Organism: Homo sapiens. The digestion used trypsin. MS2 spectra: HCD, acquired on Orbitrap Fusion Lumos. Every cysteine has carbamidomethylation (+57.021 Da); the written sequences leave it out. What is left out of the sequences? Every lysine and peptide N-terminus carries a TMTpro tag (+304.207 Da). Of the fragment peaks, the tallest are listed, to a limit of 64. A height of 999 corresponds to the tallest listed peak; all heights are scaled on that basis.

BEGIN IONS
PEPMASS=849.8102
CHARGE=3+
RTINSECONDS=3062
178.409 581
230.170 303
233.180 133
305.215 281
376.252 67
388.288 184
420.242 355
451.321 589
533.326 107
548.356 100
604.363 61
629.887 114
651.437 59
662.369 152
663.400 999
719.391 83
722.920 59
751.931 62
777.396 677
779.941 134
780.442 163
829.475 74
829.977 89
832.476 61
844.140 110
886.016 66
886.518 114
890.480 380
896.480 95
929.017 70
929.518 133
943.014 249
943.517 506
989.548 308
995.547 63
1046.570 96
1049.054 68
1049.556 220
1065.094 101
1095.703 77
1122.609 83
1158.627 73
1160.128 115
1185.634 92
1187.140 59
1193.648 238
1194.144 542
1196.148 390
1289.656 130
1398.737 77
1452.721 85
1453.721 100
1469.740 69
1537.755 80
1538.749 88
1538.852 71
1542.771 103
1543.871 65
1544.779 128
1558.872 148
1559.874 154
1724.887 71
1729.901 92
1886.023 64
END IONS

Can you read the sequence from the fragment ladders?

The precursor at m/z 849.8102 with charge 3+ has a neutral mass of 2546.409 Da.

Reading the y ions from the C-terminus, with water plus a proton (19.018) as the start:
y1 451.321: +432.303 = K(+304.21)
y3 663.400: +212.079 = a mass that would fit D + P
y4 1095.703: +432.303 = K(+304.21)
y? 1558.872: +463.169 = a gap, left open
Subtracting the last y ion from MH+: 988.54 = a gap, left open

Starting from a proton (1.007), the b series reads from the N-terminus:
b1 420.242: +419.235 = D with the terminal +304.21
b2 533.326: +113.084 = L/I
b3 662.369: +129.043 = E
b4 777.396: +115.027 = D
b5 890.480: +113.084 = L/I
b6 989.548: +99.068 = V
b7 1046.570: +57.022 = G
b? 1289.656: +243.086 = a mass that would fit D + Q, or E + N, or G + W
b? 1452.721: +163.065 = Y

From these steps alone: DLEDLVG<243.086>YK<212.079>K. L stands for leucine or isoleucine, which have the same mass.

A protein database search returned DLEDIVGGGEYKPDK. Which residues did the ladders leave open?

GGE accounts for the 243.086 gap (calc. 243.086).
PD accounts for the 212.079 gap (calc. 212.080).
Calculated mass 2546.405 Da; observed 2546.409 Da.

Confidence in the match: secure, 99%
Annotation: 305.215: intact tag | 420.242: b1+ | 451.321: y1+ | 533.326: b2+ | 548.356: y4++ | 629.887: y5++ | 662.369: b3+ | 663.400: y3+ | 722.920: y7++ | 777.396: b4+ | 779.941: y9++ | 780.442: y9++ 13C | 829.475: y10++ | 829.977: y10++ 13C | 844.140: prec-NH3+++ | 886.016: y11++ | 886.518: y11++ 13C | 890.480: b5+ | 943.014: b12++ | 943.517: b12++ 13C | 989.548: b6+ | 1046.570: b7+ | 1049.054: b14++ | 1095.703: y4+ | 1289.656: b10+ | 1452.721: b11+ | 1453.721: b11+ 13C | 1558.872: y9+ | 1559.874: y9+ 13C